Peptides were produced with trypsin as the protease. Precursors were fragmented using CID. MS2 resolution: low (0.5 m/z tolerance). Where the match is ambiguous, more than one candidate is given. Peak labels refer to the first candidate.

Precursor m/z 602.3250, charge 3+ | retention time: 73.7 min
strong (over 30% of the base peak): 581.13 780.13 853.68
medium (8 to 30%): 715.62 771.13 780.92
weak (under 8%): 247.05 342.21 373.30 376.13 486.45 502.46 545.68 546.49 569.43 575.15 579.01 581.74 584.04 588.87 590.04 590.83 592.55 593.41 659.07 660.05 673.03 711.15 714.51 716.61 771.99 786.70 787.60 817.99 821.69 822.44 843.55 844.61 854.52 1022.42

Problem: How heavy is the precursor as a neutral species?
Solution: 1803.953 Da, i.e. (m/z − 1.00728) × 3.

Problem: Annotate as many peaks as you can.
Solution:
373.30 y3
502.46 y4
714.51 y6
843.55 y7
486.45 y8^2
659.07 y11^2
715.62 y12^2
780.13 y13^2
853.68 y14^2
247.05 b2
376.13 b3
546.49 b9^2
771.13 y13-18^2
844.61 y7 iso1

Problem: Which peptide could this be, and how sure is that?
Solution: VM[+15.9949]ELDTEKEIVELLK, firm, 99%

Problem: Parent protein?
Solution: Phosphoenolpyruvate-protein phosphotransferase (SAMN02745229_00590, A0A1M5TQV7, Butyrivibrio fibrisolvens), residues 549 to 563.

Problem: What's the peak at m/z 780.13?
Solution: m/z 780.13: y13^2, the last 13 residues (ELDTEKEIVELLK), charge 2+.

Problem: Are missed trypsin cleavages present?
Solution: 1, after K8.

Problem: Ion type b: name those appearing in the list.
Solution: b2, b3 and b9.